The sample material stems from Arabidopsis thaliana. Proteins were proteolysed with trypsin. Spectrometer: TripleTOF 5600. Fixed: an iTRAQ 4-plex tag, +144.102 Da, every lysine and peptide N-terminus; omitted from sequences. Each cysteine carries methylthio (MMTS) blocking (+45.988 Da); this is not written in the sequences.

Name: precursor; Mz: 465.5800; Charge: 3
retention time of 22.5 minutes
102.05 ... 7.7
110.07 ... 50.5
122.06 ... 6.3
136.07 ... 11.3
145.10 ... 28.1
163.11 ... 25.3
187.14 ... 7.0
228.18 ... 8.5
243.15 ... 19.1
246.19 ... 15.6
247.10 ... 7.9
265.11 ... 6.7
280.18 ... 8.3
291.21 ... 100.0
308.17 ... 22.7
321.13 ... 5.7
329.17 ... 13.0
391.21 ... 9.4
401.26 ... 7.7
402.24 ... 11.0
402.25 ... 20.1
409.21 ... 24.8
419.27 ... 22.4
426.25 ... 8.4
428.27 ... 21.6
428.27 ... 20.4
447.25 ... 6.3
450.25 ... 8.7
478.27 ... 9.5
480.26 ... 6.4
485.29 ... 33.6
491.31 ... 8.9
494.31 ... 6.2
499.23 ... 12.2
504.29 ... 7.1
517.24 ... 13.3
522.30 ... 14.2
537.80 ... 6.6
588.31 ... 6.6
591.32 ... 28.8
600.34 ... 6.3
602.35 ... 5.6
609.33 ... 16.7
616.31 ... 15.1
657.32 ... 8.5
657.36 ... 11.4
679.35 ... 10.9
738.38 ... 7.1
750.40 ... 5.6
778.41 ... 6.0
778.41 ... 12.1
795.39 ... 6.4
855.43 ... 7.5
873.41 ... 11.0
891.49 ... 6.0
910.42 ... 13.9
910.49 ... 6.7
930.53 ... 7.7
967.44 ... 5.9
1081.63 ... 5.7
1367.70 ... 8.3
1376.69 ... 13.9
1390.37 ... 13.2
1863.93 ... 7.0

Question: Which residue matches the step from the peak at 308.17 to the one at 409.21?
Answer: The observed gap, 101.04, agrees with the residue mass of threonine (T), 101.05.

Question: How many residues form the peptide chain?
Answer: Residue count: 10.

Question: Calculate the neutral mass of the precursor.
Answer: In daltons, 1393.718, from (m/z − 1.00728) × 3.

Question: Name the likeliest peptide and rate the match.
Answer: YTISEGDGHK
Estimated confidence: confident

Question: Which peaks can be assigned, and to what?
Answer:
291.21  y1 +K
428.27  y2 +H
485.29  y3 +G
243.15  y3++
329.17  y5++ +GD
873.41  y7 +SE
308.17  b1 +Y
409.21  b2 +T
522.30  b3 +I
609.33  b4 +S
738.38  b5 +E
795.39  b6 +G
910.42  b7 +D
967.44  b8 +G
391.21  b2-H2O
504.29  b3-H2O
591.32  b4-H2O
280.18  a1
494.31  a3

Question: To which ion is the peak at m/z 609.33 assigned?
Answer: At m/z 609.33 the ion is b4, which denotes the first 4 residues (YTIS), charge 1+.

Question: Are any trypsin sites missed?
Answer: It has none.

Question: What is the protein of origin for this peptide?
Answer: Small ribosomal subunit protein RACK1x (RACK1C, Q9LV28), residues 140 to 149; the same sequence is also encoded elsewhere (other genes: 2).

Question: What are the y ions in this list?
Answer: y1, y2, y3, y5 and y7.